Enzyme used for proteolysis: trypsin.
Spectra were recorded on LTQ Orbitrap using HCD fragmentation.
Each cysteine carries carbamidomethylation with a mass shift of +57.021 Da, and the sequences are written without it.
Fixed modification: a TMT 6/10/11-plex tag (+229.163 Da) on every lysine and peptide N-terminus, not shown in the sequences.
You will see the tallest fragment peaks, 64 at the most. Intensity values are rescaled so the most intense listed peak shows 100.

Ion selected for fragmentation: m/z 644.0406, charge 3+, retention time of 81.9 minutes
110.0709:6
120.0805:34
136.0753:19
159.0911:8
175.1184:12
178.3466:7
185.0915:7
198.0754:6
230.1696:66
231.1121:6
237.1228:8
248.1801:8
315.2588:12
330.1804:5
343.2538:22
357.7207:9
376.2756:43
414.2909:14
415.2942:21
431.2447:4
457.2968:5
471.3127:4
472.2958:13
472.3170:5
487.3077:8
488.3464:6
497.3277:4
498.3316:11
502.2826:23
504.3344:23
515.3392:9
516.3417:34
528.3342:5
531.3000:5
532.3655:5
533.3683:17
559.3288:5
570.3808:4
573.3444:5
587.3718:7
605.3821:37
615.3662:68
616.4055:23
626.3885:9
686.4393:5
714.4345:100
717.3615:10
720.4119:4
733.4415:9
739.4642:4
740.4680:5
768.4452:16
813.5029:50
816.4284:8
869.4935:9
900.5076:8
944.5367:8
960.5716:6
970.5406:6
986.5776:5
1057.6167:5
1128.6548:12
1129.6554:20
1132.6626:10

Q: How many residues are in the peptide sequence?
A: It contains 13 residues.

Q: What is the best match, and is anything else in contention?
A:
  NSALVVFTTYTQK: very strong

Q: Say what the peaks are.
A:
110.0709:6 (unassigned)
120.0805:34 (imm(F))
136.0753:19 (imm(Y))
159.0911:8 (unassigned)
175.1184:12 (unassigned)
178.3466:7 (unassigned)
185.0915:7 (unassigned)
198.0754:6 (unassigned)
230.1696:66 (tag ion)
231.1121:6 (unassigned)
237.1228:8 (unassigned)
248.1801:8 (unassigned)
315.2588:12 (unassigned)
330.1804:5 (unassigned)
343.2538:22 (unassigned)
357.7207:9 (unassigned)
376.2756:43 (y1)
414.2909:14 (unassigned)
415.2942:21 (unassigned)
431.2447:4 (b2)
457.2968:5 (unassigned)
471.3127:4 (unassigned)
472.2958:13 (unassigned)
472.3170:5 (unassigned)
487.3077:8 (y2-17)
488.3464:6 (unassigned)
497.3277:4 (unassigned)
498.3316:11 (unassigned)
502.2826:23 (b3)
504.3344:23 (y2)
515.3392:9 (unassigned)
516.3417:34 (unassigned)
528.3342:5 (unassigned)
531.3000:5 (unassigned)
532.3655:5 (unassigned)
533.3683:17 (unassigned)
559.3288:5 (unassigned)
570.3808:4 (unassigned)
573.3444:5 (unassigned)
587.3718:7 (y3-18)
605.3821:37 (y3)
615.3662:68 (b4)
616.4055:23 (unassigned)
626.3885:9 (unassigned)
686.4393:5 (a5)
714.4345:100 (b5)
717.3615:10 (unassigned)
720.4119:4 (unassigned)
733.4415:9 (unassigned)
739.4642:4 (unassigned)
740.4680:5 (unassigned)
768.4452:16 (y4)
813.5029:50 (b6)
816.4284:8 (unassigned)
869.4935:9 (y5)
900.5076:8 (unassigned)
944.5367:8 (unassigned)
960.5716:6 (b7)
970.5406:6 (y6)
986.5776:5 (unassigned)
1057.6167:5 (unassigned)
1128.6548:12 (unassigned)
1129.6554:20 (unassigned)
1132.6626:10 (unassigned)

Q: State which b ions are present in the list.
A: b2, b3, b4, b5, b6 and b7.

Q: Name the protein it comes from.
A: Golgi to ER traffic protein 4 homolog (Get4, Q9D1H7, Mus musculus), residues 210 to 222.